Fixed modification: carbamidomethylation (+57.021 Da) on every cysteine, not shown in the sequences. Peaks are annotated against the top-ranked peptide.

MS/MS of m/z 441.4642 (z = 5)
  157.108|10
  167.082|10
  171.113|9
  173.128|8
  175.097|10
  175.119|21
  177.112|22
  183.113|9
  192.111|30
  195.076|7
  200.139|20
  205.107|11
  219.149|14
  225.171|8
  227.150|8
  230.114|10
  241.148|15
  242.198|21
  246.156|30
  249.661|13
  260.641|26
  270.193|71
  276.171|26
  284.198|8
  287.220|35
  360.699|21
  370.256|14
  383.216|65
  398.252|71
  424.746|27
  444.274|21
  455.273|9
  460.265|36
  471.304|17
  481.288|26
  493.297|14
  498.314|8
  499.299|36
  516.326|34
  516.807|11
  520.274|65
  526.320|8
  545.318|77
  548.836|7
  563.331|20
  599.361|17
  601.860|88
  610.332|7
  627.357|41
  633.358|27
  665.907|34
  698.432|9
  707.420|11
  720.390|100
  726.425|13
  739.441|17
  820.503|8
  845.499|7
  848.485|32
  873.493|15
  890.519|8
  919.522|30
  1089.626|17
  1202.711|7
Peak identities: 175.12 (y1 +R), 246.16 (y2 +A), 383.22 (y3 +H), 192.11 (y3²⁺), 520.27 (y4 +H), 260.64 (y4²⁺), 633.36 (y5 +I), 720.39 (y6 +S), 360.70 (y6²⁺), 848.49 (y7 +K), 424.75 (y7²⁺), 919.52 (y8 +A), 460.27 (y8²⁺), 516.81 (y9²⁺ +L), 1089.63 (y10 +G), 545.32 (y10²⁺), 1202.71 (y11 +L), 601.86 (y11²⁺), 665.91 (y12²⁺ +K), 444.27 (y12³⁺), 739.44 (y13²⁺ +F), 493.30 (y13³⁺), 526.32 (y14³⁺ +V), 270.19 (b2 +RL), 398.25 (b3 +Q), 499.30 (b4 +T), 627.36 (b5 +Q), 726.43 (b6 +V), 873.49 (b7 +F), 157.11 (y1-H2O), 481.29 (b4-H2O), 241.15 (b4-H2O²⁺), 610.33 (b5-NH3), 548.84 (b9-H2O²⁺), 242.20 (a2), 370.26 (a3), 471.30 (a4), 599.36 (a5), 698.43 (a6), 845.50 (a7), 171.11 (LG internal), 200.14 (AK internal), 230.11 (QT internal), 276.17 (FK internal), 284.20 (LGL internal)
Call: RLQTQVFKLGLAKSIHHAR (prob. 99%)
Calculated monoisotopic mass: 2202.2862 Da | Matched intensity: 83% | Bond coverage: 17 of 18 | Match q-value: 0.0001 | Protein's organism: Drosophila melanogaster | Measured neutral mass: 2202.285 Da | Residues the ladder does not order: R1-L2

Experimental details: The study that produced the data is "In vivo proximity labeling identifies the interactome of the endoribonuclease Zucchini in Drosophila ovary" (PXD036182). The biological material was derived from Drosophila melanogaster. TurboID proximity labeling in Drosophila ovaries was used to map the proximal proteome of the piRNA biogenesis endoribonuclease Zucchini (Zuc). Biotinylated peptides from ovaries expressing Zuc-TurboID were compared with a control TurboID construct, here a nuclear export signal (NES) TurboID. Sample details: material: ovary; genotype: transgenic Zucchini-TurboID; treatment: bait: Zucchini-TurboID; extract: streptavidin-enriched biotinylated peptides. The digestion used trypsin. Acquired on Orbitrap Eclipse with HCD.